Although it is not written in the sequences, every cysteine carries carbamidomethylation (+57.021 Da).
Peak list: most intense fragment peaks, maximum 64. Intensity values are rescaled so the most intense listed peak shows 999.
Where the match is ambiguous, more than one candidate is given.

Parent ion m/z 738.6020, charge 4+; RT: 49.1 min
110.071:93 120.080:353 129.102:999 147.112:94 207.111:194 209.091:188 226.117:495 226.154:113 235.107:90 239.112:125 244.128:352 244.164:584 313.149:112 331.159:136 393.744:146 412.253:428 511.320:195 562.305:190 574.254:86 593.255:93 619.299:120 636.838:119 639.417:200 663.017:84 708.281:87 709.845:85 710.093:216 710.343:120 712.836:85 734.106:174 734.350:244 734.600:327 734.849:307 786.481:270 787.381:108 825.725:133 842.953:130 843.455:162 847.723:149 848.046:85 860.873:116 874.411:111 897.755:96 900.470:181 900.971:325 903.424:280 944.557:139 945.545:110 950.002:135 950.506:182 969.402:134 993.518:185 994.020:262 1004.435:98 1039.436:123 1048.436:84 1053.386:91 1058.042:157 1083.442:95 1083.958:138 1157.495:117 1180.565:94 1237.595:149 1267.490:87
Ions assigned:
147.112: y1
244.164: y2
412.253: y4
511.320: y5
639.417: y6
786.481: y7
393.744: y7(2+)
944.557: y9
842.953: y17(2+)
562.305: y17(3+)
900.470: y18(2+)
950.002: y19(2+)
993.518: y20(2+)
1058.042: y21(2+)
1237.595: y24(2+)
874.411: y25(3+)
709.845: y27(4+)
244.128: b2
331.159: b3
593.255: b5
708.281: b6
1053.386: b9
1267.490: b11
1004.435: b19(2+)
903.424: b26(3+)
129.102: y1-H2O
226.154: y2-H2O
226.117: b2-H2O
313.149: b3-H2O
1039.436: b20-NH3(2+)
734.106: precursor-H2O(4+)
734.350: precursor-NH3(4+)
207.111: SF-CO internal
235.107: SF internal
120.080: immonium F
710.093: y27(4+) isotope
710.343: y27(4+) 2nd isotope
734.600: precursor-NH3(4+) isotope
734.849: precursor-NH3(4+) 2nd isotope
843.455: y17(2+) isotope
900.971: y18(2+) isotope
950.506: y19(2+) isotope
994.020: y20(2+) isotope
Ranking: {"DKSFDDEESVDGNRPSSAASAFKVPAPK": "almost certain, 99%"}
PTMs: none | Molecular formula: C126H195N35O47 | Calculated mass: 2950.3945 Da | Error: -5.3 ppm | Backbone bonds with an ion: 18 of 27 | Organism: Homo sapiens

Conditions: Organism(s): Homo sapiens. Conditions of this sample: extract: whole proteome; method: triplex SILAC (light/medium/heavy), basic reversed-phase fractionation, Q Exactive; silac mix: light lenalidomide 1 uM, medium lenalidomide 10 uM, heavy DMSO; fraction: 22. Precursors were fragmented using HCD.